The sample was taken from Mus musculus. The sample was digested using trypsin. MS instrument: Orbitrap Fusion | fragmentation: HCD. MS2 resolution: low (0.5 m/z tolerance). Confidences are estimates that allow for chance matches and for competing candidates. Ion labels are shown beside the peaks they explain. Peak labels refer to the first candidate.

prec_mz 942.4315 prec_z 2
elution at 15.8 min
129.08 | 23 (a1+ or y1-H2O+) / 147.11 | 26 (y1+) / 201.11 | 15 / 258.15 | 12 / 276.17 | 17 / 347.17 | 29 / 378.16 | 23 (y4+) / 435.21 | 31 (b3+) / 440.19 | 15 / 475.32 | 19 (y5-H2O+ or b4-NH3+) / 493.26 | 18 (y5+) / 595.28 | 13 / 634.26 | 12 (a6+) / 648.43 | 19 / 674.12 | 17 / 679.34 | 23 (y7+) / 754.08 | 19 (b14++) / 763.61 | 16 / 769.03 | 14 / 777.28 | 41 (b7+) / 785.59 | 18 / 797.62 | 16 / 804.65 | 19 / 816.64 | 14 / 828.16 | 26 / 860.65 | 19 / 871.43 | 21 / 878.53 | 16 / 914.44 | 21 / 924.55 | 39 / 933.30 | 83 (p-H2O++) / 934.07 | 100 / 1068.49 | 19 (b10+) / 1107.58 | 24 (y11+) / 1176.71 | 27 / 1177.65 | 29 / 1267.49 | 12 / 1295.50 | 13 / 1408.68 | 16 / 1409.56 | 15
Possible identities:
* RYDGGLDSGFHSVDSGSK, fairly high, 90%
Elemental formula: C79H118N24O30
Theoretical neutral mass: 1882.8446 Da
Mass error: +2.1 ppm
Intensity explained: 38%
Bonds covered: 7 of 17
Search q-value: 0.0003